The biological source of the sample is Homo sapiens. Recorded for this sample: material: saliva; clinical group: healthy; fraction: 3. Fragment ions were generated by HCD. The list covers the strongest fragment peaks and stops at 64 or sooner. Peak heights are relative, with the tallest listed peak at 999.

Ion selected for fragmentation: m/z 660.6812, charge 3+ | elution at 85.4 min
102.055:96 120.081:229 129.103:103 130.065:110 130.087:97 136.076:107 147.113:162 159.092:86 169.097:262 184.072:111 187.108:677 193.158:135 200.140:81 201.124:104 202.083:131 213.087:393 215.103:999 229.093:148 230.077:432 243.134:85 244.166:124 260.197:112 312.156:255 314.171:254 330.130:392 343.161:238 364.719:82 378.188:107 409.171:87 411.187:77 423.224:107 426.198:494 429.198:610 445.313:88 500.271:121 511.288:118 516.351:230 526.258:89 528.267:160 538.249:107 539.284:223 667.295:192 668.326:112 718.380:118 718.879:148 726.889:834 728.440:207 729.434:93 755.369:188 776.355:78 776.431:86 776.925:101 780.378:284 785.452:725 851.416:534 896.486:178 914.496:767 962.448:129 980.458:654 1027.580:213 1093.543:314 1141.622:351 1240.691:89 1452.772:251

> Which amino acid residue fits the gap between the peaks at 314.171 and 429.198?
The spacing comes out at 115.027. That corresponds to aspartate (D), residue mass 115.027.

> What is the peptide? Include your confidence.
- VDVDVPDVNIEGPDAKLKG (confidence 0.99)

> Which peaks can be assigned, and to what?
102.055 immonium E, 187.108 a(2), 200.140 internal AK, 213.087 internal PD, 215.103 b(2), 243.134 internal IE, 312.156 internal DVP, 314.171 b(3), 330.130 internal DVD, 364.719 y(7)++, 411.187 b(4)-H2O, 426.198 internal PDVN, 429.198 b(4), 445.313 y(4), 500.271 a(5), 516.351 y(5), 528.267 b(5), 539.284 internal PDVNI, 668.326 internal PDVNIE, 718.380 y(14)-NH3++, 718.879 y(14)-NH3++ isotope, 726.889 y(14)++, 776.431 y(15)++, 776.925 y(15)++ isotope, 785.452 y(8), 896.486 y(9)-H2O, 914.496 y(9), 1027.580 y(10), 1141.622 y(11), 1240.691 y(12), 1452.772 y(14)